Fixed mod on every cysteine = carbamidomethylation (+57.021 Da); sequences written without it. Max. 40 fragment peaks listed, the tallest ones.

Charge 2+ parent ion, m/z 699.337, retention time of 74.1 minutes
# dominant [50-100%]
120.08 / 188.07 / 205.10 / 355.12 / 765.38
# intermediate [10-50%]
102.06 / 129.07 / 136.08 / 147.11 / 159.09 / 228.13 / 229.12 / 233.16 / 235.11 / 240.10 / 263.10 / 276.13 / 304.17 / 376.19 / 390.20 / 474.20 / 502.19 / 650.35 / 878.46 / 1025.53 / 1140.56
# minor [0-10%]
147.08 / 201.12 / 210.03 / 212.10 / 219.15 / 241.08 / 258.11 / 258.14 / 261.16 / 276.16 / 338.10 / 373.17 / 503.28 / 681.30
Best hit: EQDFIDFLNEK
ID confidence: secure
Mods: none
Share of listed intensity explained: 65%
Bonds covered: 9 of 10
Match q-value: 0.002
Source protein: protein disulfide-isomerase (PLOB_00040313, A0ABN8PCJ7)
Protein positions: 236-246
Organism: Porites lobata
Precursor neutral mass: 1396.659 Da
Specificity: one end was not made by the enzyme
Stretches of unproven order: E1-Q2
Peak annotations: 102.06 (a1), 120.08 (imm. F), 147.11 (y1), 201.12 (int(ID-28)), 228.13 (int(LN)), 229.12 (int(ID)), 233.16 (int(FI-28)), 235.11 (int(DF-28)), 240.10 (b2-18), 241.08 (b2-17), 258.11 (b2), 258.14 (y2-18), 261.16 (int(FI)), 263.10 (int(DF)), 276.16 (y2), 355.12 (b3-18), 373.17 (y3-17), 376.19 (int(DFI)), 390.20 (y3), 502.19 (b4-18), 503.28 (y4), 650.35 (y5), 765.38 (y6), 878.46 (y7), 1025.53 (y8), 1140.56 (y9)

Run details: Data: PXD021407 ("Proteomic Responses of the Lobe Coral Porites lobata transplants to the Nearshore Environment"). Sample source (organism): Porites lobata. Sample details: material: coral fragment; extract: host S9 post-mitochondrial protein fraction, tryptic digest. Cleavage enzyme: trypsin. Instrument and fragmentation method: Q Exactive, HCD.